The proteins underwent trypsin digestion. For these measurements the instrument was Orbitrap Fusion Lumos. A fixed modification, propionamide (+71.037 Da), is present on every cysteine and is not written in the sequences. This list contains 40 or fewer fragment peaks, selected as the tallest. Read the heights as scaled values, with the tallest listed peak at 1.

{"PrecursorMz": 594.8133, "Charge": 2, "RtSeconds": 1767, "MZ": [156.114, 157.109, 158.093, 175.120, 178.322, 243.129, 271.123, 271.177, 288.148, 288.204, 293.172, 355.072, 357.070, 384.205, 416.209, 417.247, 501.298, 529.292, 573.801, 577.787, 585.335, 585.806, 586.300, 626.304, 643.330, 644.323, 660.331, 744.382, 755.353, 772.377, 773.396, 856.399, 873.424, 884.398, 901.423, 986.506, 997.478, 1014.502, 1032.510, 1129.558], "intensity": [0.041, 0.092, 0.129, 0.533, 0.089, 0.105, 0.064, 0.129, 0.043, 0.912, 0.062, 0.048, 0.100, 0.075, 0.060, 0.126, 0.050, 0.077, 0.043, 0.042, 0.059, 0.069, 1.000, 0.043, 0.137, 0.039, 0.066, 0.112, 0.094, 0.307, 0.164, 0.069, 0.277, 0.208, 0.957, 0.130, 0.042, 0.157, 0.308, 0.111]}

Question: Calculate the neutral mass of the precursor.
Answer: With 1.00728 as the proton mass, (m/z − 1.00728) × 2 = 1187.612 Da.

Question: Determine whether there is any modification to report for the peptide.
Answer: No, nothing to report.

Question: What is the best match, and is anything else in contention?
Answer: RMQLNEELR 99%

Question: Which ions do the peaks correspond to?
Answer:
  157.11 y(1)-H2O
  158.09 y(1)-NH3
  175.12 y(1)
  271.12 b(2)-NH3
  271.18 y(2)-NH3
  288.15 b(2)
  288.20 y(2)
  416.21 b(3)
  417.25 y(3)
  501.30 a(4)
  529.29 b(4)
  585.81 parent-H2O++
  586.30 parent-NH3++
  626.30 b(5)-NH3
  643.33 b(5)
  660.33 y(5)
  744.38 a(6)
  755.35 b(6)-NH3
  772.38 b(6)
  873.42 a(7)
  884.40 b(7)-NH3
  901.42 b(7)
  986.51 a(8)
  997.48 b(8)-NH3
  1014.50 b(8)
  1032.51 y(8)

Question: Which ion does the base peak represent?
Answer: The ion at m/z 586.300 is parent-NH3++, corresponding to the whole peptide after loss of ammonia.

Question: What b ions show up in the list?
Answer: b2, b3, b4, b5, b6, b7 and b8.